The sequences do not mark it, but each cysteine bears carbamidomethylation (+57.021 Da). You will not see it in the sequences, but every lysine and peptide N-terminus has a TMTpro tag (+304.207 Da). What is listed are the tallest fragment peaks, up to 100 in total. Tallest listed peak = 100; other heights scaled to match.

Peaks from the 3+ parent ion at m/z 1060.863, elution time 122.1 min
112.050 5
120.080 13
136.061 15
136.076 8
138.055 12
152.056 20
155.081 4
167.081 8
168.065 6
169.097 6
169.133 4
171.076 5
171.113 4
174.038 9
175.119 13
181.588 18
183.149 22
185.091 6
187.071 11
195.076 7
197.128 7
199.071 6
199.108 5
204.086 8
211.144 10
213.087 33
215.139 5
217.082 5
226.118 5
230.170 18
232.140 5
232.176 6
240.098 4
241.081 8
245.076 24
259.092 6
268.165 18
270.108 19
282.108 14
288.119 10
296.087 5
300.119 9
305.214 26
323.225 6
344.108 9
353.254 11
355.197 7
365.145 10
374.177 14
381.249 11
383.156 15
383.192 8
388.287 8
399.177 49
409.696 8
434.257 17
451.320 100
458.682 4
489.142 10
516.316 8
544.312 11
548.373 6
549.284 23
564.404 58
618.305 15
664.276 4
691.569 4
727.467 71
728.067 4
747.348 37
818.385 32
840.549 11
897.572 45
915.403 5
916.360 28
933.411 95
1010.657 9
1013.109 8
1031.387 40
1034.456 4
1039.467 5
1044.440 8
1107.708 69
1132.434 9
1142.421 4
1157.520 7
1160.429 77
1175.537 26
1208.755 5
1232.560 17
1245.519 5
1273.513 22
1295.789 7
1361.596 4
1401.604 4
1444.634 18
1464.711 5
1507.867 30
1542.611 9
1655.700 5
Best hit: EDS[Phospho]EADELGETLPDSTPLGLYLK, probability 99%
Modified residues: phosphorylation on S3; Elemental formula: C124[13C]14H221N26[15N]4O52P; Explained intensity: 71%; Bond coverage: 16 of 22; Observed mass: 3179.567 Da; Order taken from the database: S3-A5, G9-L12, P13-D14
Ions assigned:
451.320 y1
564.404 y2
727.467 y3
840.549 y4
897.572 y5
1010.657 y6
1107.708 y7
1208.755 y8
1295.789 y9
1507.867 y11
434.257 b1
549.284 b2
916.360 b5
1031.387 b6
1160.429 b7
1273.513 b8
618.305 b3-H3PO4
747.348 b4-H3PO4
818.385 b5-H3PO4
933.411 b6-H3PO4
1142.421 b7-H2O
1175.537 b8-H3PO4
1232.560 b9-H3PO4
1361.596 b10-H3PO4
1542.611 b11-H2O
1655.700 b12-H2O
1132.434 a7
1245.519 a8
171.113 internal LG
183.149 internal LP-CO
185.091 internal PD-CO
187.071 internal AD
197.128 internal TL-H2O
199.108 internal TP
211.144 internal LP
213.087 internal PD
215.139 internal TL
217.082 internal DE-CO
245.076 internal DE
268.165 internal PLG
270.108 internal GET-H2O
282.108 internal PDS-H2O
288.119 internal GET
300.119 internal PDS
381.249 internal PLGL
544.312 internal PLGLY
136.076 imm(Y)
305.214 whole tag

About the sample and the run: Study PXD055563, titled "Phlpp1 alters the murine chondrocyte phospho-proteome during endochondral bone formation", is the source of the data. Sampled organism(s): Mus musculus. Recorded for this sample: material: chondrocytes; extract: phosphopeptide enriched (Fe-NTA); fraction: 06. Digested with trypsin. Acquisition instrument: Orbitrap Fusion Lumos.